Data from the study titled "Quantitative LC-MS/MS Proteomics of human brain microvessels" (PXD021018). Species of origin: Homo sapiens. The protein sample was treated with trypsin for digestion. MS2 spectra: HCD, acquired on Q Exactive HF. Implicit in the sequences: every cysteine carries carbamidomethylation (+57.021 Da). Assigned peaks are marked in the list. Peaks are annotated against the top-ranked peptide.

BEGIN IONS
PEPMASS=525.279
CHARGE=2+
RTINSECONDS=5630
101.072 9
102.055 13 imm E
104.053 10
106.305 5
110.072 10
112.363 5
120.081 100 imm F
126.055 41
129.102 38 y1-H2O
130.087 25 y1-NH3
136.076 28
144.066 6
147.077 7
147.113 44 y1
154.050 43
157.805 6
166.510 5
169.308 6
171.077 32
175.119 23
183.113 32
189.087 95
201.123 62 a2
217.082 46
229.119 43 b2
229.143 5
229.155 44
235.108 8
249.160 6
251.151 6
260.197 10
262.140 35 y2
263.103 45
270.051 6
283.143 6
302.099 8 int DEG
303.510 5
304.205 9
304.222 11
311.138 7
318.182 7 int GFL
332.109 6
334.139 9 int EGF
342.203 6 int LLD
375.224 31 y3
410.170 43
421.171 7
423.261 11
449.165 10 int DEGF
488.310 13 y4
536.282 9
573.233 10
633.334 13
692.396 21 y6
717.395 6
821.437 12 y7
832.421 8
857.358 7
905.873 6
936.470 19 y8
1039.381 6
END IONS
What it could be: {"LDEGFLLDK": "secure, 99%"}
Chemical formula: C48H76N10O16 | Monoisotopic mass: 1048.5441 Da | Explained intensity: 41% | Bond coverage: 7 of 8 | From protein: T-complex protein 1 subunit beta (CCT2, P78371) | Protein positions: 214-222 | Taxon: Homo sapiens | Peptide ends: one end was not made by the enzyme | Stretches of unproven order: G4-F5